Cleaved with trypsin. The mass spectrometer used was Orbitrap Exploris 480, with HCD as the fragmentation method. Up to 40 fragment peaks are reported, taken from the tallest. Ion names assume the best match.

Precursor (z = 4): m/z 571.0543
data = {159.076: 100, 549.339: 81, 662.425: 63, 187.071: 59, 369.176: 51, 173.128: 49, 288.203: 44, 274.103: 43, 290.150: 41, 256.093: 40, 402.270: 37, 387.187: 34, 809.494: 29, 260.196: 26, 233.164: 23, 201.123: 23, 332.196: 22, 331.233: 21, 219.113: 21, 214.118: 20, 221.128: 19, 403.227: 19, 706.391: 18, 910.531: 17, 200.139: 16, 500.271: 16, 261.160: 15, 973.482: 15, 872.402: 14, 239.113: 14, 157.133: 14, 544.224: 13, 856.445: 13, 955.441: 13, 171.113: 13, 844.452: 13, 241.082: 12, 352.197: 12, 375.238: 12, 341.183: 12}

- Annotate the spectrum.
  260.196 [y2 +IK]; 331.233 [y3 +A]; 402.270 [y4 +A]; 549.339 [y5 +F]; 662.425 [y6 +L]; 809.494 [y7 +F]; 910.531 [y8 +T]; 187.071 [b2 +DA]; 274.103 [b3 +S]; 387.187 [b4 +L]; 500.271 [b5 +I]; 256.093 [b3-18]; 369.176 [b4-18]; 159.076 [a2]; 173.128 [int. SL-28]; 200.139 [int. AK]; 201.123 [int. SL]; 219.113 [int. FA]; 233.164 [int. FL-28]; 261.160 [int. FL]; 290.150 [int. FAA]; 332.196 [int. LFA]; 544.224 [int. PTSEE]

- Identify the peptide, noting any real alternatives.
  DASLIAKPTSEEETFLFAAIK 99%

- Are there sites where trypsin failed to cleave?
  Missed sites: 0.

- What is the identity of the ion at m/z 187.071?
  What appears at m/z 187.071 is b2, namely the first 2 residues (DA), charge 1+.

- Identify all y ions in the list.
  y2, y3, y4, y5, y6, y7 and y8.

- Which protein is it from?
  Adenosylhomocysteinase (ahcY, Q1LS20), residues 153 to 173.